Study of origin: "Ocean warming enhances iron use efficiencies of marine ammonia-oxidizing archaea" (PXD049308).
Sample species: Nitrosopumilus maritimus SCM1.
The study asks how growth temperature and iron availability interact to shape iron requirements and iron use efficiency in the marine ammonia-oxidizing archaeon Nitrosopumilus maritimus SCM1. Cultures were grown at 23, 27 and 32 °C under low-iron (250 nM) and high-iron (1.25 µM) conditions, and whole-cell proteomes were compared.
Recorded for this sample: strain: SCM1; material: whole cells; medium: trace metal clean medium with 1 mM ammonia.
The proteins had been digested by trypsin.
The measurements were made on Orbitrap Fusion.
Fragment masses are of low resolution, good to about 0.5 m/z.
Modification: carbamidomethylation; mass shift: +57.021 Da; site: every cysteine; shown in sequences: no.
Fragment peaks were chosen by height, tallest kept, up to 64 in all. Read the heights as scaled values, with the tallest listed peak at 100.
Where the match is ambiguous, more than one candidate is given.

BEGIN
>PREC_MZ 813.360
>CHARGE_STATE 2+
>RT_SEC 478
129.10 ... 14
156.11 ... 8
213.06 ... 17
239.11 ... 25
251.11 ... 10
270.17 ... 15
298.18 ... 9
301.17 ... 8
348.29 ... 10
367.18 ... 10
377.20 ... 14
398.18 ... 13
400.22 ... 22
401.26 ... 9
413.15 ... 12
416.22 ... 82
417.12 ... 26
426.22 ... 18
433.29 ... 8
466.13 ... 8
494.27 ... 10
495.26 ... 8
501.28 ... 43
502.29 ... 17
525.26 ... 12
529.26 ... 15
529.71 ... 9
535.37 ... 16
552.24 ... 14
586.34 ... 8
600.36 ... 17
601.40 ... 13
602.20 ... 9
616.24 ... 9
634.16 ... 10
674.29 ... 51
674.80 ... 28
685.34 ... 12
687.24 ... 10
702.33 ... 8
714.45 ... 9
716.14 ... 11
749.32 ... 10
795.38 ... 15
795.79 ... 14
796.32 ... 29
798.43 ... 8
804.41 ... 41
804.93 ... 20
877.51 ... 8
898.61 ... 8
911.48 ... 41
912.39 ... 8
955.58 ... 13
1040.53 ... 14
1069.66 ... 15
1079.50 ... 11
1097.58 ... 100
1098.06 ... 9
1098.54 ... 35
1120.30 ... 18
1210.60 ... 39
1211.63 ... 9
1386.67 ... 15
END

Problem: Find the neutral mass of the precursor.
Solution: That works out to 1624.705 Da: (m/z − 1.00728) × 2.

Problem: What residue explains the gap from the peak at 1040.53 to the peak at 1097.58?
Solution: Observed 57.05, residue mass 57.02, matched to glycine (G).

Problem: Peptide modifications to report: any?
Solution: No modifications to list.

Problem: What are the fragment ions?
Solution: 377.20 -> y3, 911.48 -> y8, 1040.53 -> y9, 1097.58 -> y10, 1210.60 -> y11, 674.29 -> y12²⁺, 416.22 -> b3, 529.26 -> b4, 586.34 -> b5, 129.10 -> y1-H2O, 1079.50 -> y10-H2O, 398.18 -> b3-H2O, 251.11 -> a2, 501.28 -> a4, 804.41 -> parent-H2O²⁺, 417.12 -> b3 iso1, 912.39 -> y8 iso1, 1211.63 -> y11 iso1

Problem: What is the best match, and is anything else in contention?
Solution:
  YDHIGEGGYQETEK (almost certain)

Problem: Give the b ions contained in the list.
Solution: b3, b4 and b5.

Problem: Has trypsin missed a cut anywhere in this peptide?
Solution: No missed cleavages.